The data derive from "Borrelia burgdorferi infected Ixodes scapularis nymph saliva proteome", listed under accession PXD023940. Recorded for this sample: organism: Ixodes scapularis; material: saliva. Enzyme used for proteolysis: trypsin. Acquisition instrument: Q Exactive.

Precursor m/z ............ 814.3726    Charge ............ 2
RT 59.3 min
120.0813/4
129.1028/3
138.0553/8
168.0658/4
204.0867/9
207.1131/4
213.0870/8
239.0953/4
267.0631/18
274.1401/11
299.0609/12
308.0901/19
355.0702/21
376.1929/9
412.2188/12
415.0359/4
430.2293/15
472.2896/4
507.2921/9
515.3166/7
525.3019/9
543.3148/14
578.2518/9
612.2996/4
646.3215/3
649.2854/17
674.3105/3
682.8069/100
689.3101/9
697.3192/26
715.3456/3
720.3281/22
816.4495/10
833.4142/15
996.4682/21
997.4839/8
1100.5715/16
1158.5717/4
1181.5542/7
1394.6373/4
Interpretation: FSPDGQYLAASDSNR - firm
Modified residues: none | Calculated monoisotopic mass: 1626.7274 Da | Mass error: +2.0 ppm | Intensity explained: 28% | Backbone bonds with an ion: 8 of 14 | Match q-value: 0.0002 | Neutral mass: 1626.731 Da | Residues the ladder does not order: F1-S2, P3-D4, G5-Q6, S11-D12, S13-R15
Identified fragments: {"120.0813": "imm F", "207.1131": "a2", "376.1929": "y3", "578.2518": "y5", "649.2854": "y6", "674.3105": "internal PDGQYL", "697.3192": "y13++", "720.3281": "y7", "833.4142": "y8", "996.4682": "y9", "1181.5542": "y11"}